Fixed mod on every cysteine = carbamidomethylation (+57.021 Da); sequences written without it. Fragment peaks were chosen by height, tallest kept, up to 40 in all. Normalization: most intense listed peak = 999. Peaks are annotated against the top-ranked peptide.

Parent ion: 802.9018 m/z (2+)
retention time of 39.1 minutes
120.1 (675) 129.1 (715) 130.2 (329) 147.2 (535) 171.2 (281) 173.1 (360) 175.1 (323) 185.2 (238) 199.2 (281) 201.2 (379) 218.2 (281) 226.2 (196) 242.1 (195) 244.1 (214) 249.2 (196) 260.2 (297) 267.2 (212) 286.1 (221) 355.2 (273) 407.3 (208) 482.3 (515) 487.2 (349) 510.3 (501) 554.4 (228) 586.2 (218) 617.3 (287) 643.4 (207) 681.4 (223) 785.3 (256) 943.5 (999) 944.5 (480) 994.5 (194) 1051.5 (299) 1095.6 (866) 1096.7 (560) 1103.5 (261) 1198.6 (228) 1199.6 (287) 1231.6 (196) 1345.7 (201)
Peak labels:
147.2  y_1
260.2  y_2
407.3  y_3
554.4  y_4
1095.6  y_9
681.4  y_11²⁺
244.1  b_2
510.3  b_4
1051.5  b_9
1198.6  b_10
1345.7  b_11
129.1  y_1-H2O
242.1  y_2-H2O
226.2  b_2-H2O
355.2  b_3-H2O
482.3  a_4
120.1  immonium F
1096.7  y_9 isotope
Possible peptides:
1. DKEHPESEVFFLK, probability 99%
Modified residues: none | Theoretical neutral mass: 1603.7882 Da | Explained intensity: 50% | Backbone bonds with an ion: 6 of 12 | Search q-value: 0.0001 | Protein: 14-3-3 domain-containing protein (A0A913XG26) | Location: 113-125 | Protein's organism: Exaiptasia diaphana | Observed mass: 1603.789 Da | Order taken from the database: D1-K2, E3-H4, P5-V9

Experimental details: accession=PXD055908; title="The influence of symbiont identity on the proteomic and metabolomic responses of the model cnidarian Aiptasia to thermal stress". The sample derives from Exaiptasia diaphana. Sample conditions: material: host tissue fraction (symbionts removed). Digest: trypsin. Acquired on Orbitrap Fusion Lumos with HCD. Fragment m/z values are accurate only to about 0.5.